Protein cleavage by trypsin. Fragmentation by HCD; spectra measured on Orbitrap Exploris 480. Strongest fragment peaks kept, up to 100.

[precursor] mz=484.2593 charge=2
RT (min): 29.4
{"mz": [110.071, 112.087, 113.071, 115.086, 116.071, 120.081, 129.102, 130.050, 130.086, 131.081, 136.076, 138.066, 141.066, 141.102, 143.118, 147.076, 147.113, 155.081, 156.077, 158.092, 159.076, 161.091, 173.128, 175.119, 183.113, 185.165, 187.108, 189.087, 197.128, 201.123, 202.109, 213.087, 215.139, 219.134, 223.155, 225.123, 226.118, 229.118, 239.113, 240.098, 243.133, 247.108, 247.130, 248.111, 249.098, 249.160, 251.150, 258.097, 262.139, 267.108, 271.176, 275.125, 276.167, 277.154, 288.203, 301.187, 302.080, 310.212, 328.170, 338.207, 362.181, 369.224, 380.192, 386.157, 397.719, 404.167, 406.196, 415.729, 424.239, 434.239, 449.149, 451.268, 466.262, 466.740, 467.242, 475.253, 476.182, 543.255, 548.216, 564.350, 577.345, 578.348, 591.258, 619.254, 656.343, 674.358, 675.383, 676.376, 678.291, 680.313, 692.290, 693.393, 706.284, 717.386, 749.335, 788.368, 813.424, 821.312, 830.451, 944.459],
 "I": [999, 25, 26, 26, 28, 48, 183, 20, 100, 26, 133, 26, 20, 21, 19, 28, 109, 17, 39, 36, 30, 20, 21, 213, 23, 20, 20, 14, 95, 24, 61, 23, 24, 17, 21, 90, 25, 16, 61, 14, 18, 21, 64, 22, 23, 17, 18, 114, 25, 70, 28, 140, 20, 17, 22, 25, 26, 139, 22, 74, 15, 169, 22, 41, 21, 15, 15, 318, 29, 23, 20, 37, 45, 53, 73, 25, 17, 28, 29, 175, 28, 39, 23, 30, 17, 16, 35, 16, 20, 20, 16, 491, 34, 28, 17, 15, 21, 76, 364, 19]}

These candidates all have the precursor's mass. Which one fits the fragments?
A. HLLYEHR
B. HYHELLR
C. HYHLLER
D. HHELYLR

Answer: D (HHELYLR).

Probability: 0.99
Annotation: 110.07: immonium H; 112.09: immonium R-NH3; 136.08: immonium Y; 158.09: y1-NH3; 175.12: y1; 215.14: int(EL-CO); 225.12: int(EL-H2O); 239.11: int(HE-CO); 243.13: int(EL); 247.13: a2; 249.10: int(HE-H2O); 249.16: int(LY-CO); 267.11: int(HE); 271.18: y2-NH3; 275.13: b2; 277.15: int(LY); 288.20: y2; 362.18: int(HEL-H2O); 380.19: int(HEL); 386.16: b3-H2O; 404.17: b3; 406.20: int(ELY); 415.73: y6++; 434.24: y3-NH3; 451.27: y3; 475.25: precursor-H2O++; 543.26: int(HELY); 564.35: y4; 675.38: y5-H2O; 680.31: b5; 693.39: y5; 813.42: y6-NH3; 830.45: y6